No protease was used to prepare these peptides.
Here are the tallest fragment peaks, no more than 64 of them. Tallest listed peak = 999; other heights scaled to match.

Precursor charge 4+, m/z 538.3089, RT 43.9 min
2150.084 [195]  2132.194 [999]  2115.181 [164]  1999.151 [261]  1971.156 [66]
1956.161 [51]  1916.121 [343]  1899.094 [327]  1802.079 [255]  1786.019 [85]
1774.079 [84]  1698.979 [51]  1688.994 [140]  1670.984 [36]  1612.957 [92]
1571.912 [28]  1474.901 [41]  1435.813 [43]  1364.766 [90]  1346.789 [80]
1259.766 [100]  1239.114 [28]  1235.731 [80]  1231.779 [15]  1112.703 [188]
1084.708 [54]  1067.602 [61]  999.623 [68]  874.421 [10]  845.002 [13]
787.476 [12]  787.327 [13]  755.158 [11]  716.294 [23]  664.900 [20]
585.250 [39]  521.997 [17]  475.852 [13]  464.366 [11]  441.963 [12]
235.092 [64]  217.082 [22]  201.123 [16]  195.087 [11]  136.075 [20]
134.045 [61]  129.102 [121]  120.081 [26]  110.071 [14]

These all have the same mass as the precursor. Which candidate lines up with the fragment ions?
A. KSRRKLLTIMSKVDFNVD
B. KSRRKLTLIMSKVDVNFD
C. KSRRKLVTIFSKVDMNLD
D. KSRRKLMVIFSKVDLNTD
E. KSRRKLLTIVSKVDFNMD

Final answer: D, KSRRKLMVIFSKVDLNTD. Matches (b and y ions) = 1 for A, 1 for B, 1 for C, 10 for D and 1 for E.

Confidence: 99%
Interpreted peaks: b16 (1916.121); b16-17 (1899.094); b17-18 (1999.151); b15 (1802.079); b9 (1112.703); b14 (1688.994); b10 (1259.766); a15 (1774.079); b8 (999.623); y2 (235.092); y1 (134.045); a9 (1084.708); b12 (1474.901); b14-18 (1670.984); F immonium (120.081); y2-18 (217.082); b11-18^2+ (664.900); a10 (1231.779); b14^2+ (845.002); y8-17 (874.421)